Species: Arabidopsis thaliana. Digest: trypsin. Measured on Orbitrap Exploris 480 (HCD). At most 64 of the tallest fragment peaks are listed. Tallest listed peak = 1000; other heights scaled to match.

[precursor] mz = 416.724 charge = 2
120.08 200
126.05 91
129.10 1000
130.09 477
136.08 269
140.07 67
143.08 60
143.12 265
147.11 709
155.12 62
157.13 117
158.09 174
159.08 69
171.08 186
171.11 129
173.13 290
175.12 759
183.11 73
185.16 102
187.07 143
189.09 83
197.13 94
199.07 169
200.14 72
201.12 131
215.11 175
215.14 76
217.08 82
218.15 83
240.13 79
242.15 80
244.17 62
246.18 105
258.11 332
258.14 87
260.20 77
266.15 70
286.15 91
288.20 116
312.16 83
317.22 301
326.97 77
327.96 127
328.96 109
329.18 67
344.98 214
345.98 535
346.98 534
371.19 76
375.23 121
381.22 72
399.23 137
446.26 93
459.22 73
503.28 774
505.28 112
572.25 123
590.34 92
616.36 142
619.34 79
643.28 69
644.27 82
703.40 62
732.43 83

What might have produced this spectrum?
ESLGEAVK
Probability correct: 99%

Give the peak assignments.
ion	m/z
y1-H2O	129.10
y5	503.28
y1	147.11
y1-NH3	130.09
int(GEA)	258.11
y3	317.22
b2-H2O	199.07
y6	616.36
y2	246.18
y4	446.26
int(SLG)	258.14
a2	189.09
b3-H2O	312.16
b2	217.08
int(SLG-H2O)	240.13
int(LGEA)	371.19
y7	703.40